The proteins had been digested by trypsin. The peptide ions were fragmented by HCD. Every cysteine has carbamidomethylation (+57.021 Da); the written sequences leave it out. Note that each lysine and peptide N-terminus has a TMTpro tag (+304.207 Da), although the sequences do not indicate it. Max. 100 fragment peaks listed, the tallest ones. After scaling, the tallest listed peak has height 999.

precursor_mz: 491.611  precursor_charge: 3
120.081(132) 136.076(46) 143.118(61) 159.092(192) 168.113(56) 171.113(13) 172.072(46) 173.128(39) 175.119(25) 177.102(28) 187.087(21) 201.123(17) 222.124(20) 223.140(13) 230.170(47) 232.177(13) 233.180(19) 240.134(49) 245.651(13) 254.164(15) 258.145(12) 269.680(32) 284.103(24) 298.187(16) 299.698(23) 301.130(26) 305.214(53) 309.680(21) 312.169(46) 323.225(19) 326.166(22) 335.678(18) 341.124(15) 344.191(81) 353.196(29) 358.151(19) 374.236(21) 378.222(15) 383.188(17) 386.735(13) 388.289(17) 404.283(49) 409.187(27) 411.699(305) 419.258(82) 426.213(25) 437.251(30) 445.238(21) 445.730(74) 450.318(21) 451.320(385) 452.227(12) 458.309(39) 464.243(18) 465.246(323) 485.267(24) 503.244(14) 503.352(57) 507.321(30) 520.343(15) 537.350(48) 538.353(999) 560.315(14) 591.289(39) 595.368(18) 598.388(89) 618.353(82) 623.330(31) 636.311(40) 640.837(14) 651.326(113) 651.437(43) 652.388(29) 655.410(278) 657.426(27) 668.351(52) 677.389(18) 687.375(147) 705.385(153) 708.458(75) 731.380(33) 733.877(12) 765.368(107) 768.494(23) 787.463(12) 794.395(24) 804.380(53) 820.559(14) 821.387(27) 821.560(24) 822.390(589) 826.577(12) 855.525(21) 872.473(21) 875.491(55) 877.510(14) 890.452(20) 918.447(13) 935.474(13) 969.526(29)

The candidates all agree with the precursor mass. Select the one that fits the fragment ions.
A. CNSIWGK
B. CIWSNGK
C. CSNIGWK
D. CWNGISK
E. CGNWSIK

D: CWNGISK.

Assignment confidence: almost certain
Explained peaks:
- 538.353: y2
- 822.390: b4
- 451.320: y1
- 465.246: b1
- 159.092: imm W
- 651.326: b2
- 765.368: b3
- 708.458: y4
- 143.118: internal GI-CO
- 804.380: b4-H2O
- 305.214: cleaved tag
- 240.134: internal GIS-H2O
- 172.072: internal NG
- 651.437: y3
- 173.128: internal IS-CO
- 269.680: y2++
- 623.330: a2
- 437.251: a1
- 301.130: internal WN
- 794.395: a4
- 358.151: internal WNG
- 201.123: internal IS
- 520.343: y2-H2O
- 935.474: b5
- 918.447: b5-NH3
- 171.113: internal GI
- 258.145: internal GIS